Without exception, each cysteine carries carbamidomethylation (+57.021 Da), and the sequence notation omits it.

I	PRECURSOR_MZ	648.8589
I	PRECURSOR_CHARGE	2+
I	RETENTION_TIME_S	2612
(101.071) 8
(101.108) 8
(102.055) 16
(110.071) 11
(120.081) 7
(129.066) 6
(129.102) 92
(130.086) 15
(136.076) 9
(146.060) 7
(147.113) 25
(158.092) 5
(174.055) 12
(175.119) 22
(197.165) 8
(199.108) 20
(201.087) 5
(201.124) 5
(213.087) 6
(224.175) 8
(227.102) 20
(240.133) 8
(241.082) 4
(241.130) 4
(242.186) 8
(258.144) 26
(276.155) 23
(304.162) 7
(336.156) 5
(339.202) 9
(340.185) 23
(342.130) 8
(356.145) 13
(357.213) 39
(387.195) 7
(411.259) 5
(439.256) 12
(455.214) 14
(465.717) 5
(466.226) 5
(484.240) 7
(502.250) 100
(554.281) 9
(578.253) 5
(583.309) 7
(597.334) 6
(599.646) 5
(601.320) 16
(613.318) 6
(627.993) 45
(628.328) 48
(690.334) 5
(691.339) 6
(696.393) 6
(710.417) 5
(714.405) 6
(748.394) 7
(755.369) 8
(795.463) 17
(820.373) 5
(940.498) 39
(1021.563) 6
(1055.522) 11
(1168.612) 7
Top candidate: KLDPEIVPEEK, probability 99%
Modifications: none; Molecular formula: C58H97N13O20; Intensity explained: 66%; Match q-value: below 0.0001; Species: Homo sapiens; Observed mass: 1295.703 Da
Marked peaks:
- 101.11: a1
- 102.06: imm E
- 129.10: y1-H2O
- 130.09: y1-NH3
- 147.11: y1
- 199.11: internal-PE-CO
- 213.09: internal-DP
- 224.18: b2-H2O
- 227.10: internal-PE
- 242.19: b2
- 258.14: y2-H2O
- 276.16: y2
- 339.20: b3-H2O
- 340.19: b3-NH3
- 342.13: internal-DPE
- 356.15: internal-PEE
- 357.21: b3
- 439.26: internal-PEIV
- 455.21: internal-LDPE
- 484.24: y4-H2O
- 502.25: y4
- 583.31: b5
- 601.32: y5
- 696.39: b6
- 714.41: y6
- 795.46: b7
- 940.50: y8
- 1021.56: b9
- 1055.52: y9
- 1168.61: y10

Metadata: Species of origin: Homo sapiens. VCaP cells lysed in 5% SDS, trypsin digestion (S-trap), high-pH reverse phase fractionation into 6 fractions, 2 h nanoLC-MS/MS on Q Exactive Plus, label-free quantification with MaxQuant. Conditions of this sample: strain: VCaP; material: prostate cancer cell line. Cleaved with trypsin. How were the spectra acquired? On Q Exactive Plus, using HCD.